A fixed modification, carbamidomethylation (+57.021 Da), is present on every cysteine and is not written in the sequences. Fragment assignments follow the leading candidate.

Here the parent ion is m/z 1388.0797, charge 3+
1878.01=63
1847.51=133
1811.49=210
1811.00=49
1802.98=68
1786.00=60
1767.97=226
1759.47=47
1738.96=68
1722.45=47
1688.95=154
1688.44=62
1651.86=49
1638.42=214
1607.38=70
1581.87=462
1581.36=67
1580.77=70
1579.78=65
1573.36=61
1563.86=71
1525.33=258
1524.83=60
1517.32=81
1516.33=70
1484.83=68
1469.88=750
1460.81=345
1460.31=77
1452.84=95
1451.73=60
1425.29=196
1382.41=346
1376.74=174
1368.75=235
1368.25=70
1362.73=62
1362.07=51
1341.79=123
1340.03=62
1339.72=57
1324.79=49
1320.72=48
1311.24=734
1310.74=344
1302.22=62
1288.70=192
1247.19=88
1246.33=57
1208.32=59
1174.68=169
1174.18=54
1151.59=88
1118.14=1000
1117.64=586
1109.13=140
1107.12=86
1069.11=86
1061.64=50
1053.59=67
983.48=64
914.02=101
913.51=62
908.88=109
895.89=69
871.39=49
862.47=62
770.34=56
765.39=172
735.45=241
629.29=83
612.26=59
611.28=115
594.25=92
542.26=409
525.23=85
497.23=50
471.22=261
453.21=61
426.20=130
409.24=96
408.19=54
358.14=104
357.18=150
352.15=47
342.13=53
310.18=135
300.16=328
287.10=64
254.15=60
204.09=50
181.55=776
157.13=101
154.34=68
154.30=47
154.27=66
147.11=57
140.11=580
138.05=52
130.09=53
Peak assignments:
y1: 147.11
y2: 310.18
y3: 409.24
y7: 862.47
y11: 1341.79
y12: 1469.88
y12^2: 735.45
y18^2: 1069.11
y19^2: 1117.64
y20^2: 1174.18
y22^2: 1310.74
y23^2: 1368.25
y25^2: 1460.31
y26^2: 1524.83
y29^2: 1688.44
y30^2: 1738.96
y32^2: 1811.00
b2: 300.16
b3: 357.18
b4: 471.22
b5: 542.26
b6: 629.29
y1-NH3: 130.09
y19-NH3^2: 1109.13
y22-NH3^2: 1302.22
y26-NH3^2: 1516.33
b4-H2O: 453.21
b5-NH3: 525.23
b6-H2O: 611.28
b6-NH3: 612.26
b9-NH3: 871.39
b10-H2O: 983.48
b33-NH3^2: 1811.49
a1: 157.13
p-NH3^3: 1382.41
internal DGN: 287.10
internal DGNA: 358.14
y19^2+i: 1118.14
y22^2+i: 1311.24
y29^2+i: 1688.95
Likeliest peptide: K[Propionyl]DGNASGTTLLEALDCILPPTRPTDKPLRLPLQDVYK
Chance of being right: 85%
PTMs: propionylation on K1 | Cleavages seen: 20 of 36 | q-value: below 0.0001 | Observed mass: 4161.217 Da

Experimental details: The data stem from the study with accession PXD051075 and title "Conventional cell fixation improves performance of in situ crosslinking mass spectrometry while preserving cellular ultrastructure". The study covers Escherichia coli and Homo sapiens. The study tests whether pre-fixing cells with 4% formaldehyde, optionally followed by Triton X-100 permeabilization, preserves cell structure and improves in situ protein labeling and crosslinking for crosslinking mass spectrometry. These runs are monovalent NHS-ester labeling experiments in A549 lung carcinoma cells, comparing live cells with formaldehyde-fixed and fixed plus permeabilized cells, to measure the percent of the proteome labeled. Live, formaldehyde-fixed or fixed+permeabilized A549 cells labeled with 1 mM NHS ester for 30 min, Tris-quenched, formaldehyde reversed by boiling, SP3 cleanup, trypsin digest, C18 ZipTip; nanoLC C18 50 cm, Orbitrap Eclipse DDA stepped HCD. Experimental condition: strain: A549; material: cells; treatment: no fixation; dose: 1 mM labeling reagent; time: 30 min labeling; medium: Ham's F-12K with 10% FBS. Proteolytic enzyme: trypsin. Spectra from Orbitrap Eclipse, fragmentation method HCD.